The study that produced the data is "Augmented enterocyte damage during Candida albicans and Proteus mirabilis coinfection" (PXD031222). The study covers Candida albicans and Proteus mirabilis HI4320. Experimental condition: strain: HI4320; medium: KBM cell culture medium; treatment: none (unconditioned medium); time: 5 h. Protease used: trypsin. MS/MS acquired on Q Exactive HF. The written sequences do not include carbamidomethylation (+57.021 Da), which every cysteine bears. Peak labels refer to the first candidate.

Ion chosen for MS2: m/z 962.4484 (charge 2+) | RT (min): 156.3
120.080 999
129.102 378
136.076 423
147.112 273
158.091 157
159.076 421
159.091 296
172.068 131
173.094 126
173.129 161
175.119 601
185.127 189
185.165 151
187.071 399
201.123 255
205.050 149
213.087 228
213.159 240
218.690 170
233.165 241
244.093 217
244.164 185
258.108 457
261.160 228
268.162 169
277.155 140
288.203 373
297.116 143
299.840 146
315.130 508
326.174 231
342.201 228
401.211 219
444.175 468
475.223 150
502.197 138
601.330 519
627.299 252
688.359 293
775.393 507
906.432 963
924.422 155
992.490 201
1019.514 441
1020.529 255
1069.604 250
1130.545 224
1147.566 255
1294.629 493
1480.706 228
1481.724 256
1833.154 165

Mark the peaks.
120.080 = F immonium | 158.091 = y(1)-NH3 | 159.076 = a(2) | 159.091 = W immonium | 173.129 = internal VT-CO | 175.119 = y(1) | 187.071 = b(2) | 201.123 = internal VT | 258.108 = internal QE | 297.116 = b(3)-H2O | 315.130 = b(3) | 444.175 = b(4) | 601.330 = y(5) | 688.359 = y(6) | 775.393 = y(7) | 906.432 = y(8) | 1019.514 = y(9) | 1130.545 = y(10)-NH3 | 1147.566 = y(10) | 1294.629 = y(11) | 1480.706 = y(12)

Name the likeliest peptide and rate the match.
{"DAQEWFQIMSSPEVTR": 0.99}

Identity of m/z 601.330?
mz=601.330; ion=y(5); description=the last 5 residues (PEVTR), charge 1+

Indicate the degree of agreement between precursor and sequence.
Calculated m/z 962.4489 implies an error of -0.5 ppm.

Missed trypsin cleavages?
The peptide contains none.

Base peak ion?
The signal at m/z 120.080 is annotated F immonium: the immonium ion of phenylalanine.